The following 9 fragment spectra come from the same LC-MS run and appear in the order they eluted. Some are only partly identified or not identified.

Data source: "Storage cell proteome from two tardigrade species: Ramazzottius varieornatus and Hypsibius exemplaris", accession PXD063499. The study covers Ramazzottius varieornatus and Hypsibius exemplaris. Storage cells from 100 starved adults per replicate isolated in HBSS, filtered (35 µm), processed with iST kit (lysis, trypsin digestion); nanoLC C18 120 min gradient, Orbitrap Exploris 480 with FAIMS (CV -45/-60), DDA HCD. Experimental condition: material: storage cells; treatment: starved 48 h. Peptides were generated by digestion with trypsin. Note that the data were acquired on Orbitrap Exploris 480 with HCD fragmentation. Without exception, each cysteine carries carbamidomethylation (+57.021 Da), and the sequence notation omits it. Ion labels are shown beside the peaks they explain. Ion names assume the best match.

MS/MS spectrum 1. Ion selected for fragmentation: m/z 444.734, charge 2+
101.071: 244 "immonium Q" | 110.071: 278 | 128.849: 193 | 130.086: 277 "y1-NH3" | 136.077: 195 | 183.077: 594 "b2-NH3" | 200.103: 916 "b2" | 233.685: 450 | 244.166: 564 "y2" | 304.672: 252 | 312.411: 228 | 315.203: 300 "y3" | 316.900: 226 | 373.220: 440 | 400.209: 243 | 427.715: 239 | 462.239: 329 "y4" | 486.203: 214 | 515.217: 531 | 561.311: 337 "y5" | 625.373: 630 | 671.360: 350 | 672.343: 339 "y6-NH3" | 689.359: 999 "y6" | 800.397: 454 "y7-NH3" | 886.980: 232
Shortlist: {"AQQVM[+15.9949]APK": "secure"}
Monoisotopic mass: 887.4535 Da
Organism: Ramazzottius varieornatus
Order not shown by the fragments: A1-Q2, P7-K8

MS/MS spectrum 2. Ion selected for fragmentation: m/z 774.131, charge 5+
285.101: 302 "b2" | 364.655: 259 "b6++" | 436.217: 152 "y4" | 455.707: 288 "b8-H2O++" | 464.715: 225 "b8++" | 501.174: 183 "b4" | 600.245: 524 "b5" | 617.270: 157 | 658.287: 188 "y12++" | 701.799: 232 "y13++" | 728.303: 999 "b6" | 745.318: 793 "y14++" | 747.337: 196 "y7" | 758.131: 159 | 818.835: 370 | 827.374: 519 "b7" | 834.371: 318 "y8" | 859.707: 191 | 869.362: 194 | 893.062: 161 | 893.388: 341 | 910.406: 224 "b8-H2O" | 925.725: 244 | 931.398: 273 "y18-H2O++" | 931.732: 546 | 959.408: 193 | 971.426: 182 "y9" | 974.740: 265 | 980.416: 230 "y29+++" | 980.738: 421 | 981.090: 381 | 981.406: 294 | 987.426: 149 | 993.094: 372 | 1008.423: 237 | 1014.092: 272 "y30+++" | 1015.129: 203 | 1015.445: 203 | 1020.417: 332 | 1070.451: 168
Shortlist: {"M[+15.9949]HTDVQVTM[+31.9898]DTAAGHTVSGGTTMSSSEQHSSSHSSSR": "outside chance", "M[+15.9949]HTDVQVTMDTAAGHTVSGGTTM[+31.9898]SSSEQHSSSHSSSR": "outside chance"}
Too few site-determining ions to place the modification firmly.

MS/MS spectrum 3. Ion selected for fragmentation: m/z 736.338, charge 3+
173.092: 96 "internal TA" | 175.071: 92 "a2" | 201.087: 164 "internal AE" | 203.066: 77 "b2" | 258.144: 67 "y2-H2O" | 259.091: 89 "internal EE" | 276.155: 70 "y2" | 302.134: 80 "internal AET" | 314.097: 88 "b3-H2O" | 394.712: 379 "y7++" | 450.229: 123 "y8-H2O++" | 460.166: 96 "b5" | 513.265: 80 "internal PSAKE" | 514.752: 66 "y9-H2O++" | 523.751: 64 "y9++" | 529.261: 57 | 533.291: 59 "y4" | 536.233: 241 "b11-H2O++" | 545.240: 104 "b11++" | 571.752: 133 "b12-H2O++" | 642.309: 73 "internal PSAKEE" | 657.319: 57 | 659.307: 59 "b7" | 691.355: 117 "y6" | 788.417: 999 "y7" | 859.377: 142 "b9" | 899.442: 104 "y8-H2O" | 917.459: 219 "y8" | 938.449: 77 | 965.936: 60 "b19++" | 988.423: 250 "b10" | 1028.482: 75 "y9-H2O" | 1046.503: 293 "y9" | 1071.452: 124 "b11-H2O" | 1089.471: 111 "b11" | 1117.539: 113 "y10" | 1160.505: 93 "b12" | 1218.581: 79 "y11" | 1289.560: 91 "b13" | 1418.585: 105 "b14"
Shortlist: {"DSEGAKAEAETAEEPSAKEEK isolated at M+1": "secure"}
Monoisotopic mass: 2204.9921 Da
Organism: Ramazzottius varieornatus
Order not shown by the fragments: D1-S2, E3-A5, K6-A7, E8-A9, S16-A17, K18-E19, E20-K21

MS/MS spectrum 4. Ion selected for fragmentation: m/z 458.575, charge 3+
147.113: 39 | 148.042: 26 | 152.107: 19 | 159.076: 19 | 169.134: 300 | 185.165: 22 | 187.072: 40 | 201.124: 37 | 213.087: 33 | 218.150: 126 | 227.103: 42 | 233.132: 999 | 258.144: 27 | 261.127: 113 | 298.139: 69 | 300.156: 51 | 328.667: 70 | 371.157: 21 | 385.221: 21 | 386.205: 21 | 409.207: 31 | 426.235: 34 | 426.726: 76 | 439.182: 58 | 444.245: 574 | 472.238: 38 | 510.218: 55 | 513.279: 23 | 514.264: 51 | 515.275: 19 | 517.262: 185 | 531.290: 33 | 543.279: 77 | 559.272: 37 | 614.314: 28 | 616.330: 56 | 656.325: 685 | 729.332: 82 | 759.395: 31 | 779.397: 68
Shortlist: none found

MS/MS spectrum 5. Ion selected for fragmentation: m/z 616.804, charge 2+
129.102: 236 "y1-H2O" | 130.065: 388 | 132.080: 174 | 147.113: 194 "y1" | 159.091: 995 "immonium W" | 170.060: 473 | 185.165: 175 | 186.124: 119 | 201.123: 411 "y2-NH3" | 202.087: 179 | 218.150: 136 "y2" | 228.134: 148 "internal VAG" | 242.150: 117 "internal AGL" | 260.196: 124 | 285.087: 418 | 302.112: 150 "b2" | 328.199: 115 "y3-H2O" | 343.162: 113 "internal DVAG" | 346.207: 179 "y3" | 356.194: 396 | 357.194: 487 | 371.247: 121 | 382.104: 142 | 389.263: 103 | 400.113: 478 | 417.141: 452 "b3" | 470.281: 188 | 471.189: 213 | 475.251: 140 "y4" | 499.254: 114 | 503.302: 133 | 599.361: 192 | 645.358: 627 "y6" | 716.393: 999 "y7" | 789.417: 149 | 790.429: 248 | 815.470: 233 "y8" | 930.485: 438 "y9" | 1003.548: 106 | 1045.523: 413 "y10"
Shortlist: {"WDDVAGLEQAK isolated at M+1": "secure"}
Monoisotopic mass: 1230.5881 Da
Organism: Ramazzottius varieornatus
Order not shown by the fragments: G6-L7

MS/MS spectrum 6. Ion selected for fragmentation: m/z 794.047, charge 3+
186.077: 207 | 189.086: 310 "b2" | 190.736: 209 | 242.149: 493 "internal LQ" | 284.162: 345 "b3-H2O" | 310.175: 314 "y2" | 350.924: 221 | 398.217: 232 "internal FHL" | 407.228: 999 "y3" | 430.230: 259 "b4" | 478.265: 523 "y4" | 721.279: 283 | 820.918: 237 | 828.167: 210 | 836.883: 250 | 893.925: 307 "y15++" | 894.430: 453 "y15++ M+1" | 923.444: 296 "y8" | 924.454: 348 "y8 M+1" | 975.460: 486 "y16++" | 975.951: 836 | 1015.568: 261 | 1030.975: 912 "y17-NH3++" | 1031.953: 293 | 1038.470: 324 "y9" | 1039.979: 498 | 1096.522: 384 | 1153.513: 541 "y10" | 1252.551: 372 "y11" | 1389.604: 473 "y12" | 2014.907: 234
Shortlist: {"TSLQYFHLHVDDTTNEAPYK isolated at M+1": "secure"}
Monoisotopic mass: 2378.1179 Da
Organism: Ramazzottius varieornatus
Order not shown by the fragments: T1-S2, L3-Q4, F6-L8, T13-E16, Y19-K20

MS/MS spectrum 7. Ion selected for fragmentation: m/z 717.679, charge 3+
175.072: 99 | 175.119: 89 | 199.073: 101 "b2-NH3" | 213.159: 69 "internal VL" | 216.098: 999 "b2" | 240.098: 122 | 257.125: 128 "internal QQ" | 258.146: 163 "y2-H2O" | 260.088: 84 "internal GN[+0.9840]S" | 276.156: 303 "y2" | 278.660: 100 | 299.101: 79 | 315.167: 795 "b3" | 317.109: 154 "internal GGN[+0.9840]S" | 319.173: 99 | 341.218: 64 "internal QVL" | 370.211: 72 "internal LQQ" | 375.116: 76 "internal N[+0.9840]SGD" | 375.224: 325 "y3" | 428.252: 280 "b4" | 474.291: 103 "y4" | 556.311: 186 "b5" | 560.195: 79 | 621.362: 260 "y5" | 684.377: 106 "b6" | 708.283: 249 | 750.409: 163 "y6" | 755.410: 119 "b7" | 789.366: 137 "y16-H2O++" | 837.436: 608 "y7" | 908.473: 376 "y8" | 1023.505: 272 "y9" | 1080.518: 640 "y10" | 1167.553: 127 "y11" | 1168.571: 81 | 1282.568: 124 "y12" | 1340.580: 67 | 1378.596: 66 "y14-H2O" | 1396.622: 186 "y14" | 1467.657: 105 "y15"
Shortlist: {"SQVLQQAGGN[+0.9840]SGDASEFVVEK": "probable"}
Monoisotopic mass: 2150.0128 Da
Organism: Ramazzottius varieornatus
Order not shown by the fragments: S1-Q2, E20-K21

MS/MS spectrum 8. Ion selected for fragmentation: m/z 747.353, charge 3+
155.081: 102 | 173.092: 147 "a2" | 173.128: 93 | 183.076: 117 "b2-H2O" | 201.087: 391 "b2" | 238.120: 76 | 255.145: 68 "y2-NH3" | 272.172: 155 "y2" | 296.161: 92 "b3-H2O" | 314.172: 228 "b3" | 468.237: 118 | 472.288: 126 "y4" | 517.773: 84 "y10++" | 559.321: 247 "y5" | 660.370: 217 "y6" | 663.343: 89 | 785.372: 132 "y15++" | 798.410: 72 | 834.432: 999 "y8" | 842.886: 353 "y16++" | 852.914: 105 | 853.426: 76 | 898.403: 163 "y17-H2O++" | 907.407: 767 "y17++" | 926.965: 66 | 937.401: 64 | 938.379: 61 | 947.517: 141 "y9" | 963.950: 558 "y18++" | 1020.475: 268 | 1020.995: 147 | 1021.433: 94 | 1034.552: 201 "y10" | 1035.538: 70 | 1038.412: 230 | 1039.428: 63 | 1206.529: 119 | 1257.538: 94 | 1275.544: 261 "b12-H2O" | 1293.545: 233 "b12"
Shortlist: {"EALLEDEDTPASISSTSSLPR, carrying a sodium ion in place of a proton (+21.982 Da) at an undetermined site": "probable"}

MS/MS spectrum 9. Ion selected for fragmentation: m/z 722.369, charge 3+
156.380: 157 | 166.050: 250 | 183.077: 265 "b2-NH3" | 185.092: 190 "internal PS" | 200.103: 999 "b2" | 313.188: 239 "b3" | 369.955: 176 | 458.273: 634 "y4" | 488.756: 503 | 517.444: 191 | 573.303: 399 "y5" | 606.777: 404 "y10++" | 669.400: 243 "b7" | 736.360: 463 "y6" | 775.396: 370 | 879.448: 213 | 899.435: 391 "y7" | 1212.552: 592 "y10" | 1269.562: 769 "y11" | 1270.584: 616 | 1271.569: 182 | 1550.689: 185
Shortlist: {"AQIVSAVNLGPSEYYDSPVR": "probable"}
Monoisotopic mass: 2164.0800 Da
Organism: Ramazzottius varieornatus
Order not shown by the fragments: A1-Q2, V4-V7, N8-L9, P11-E13, S17-R20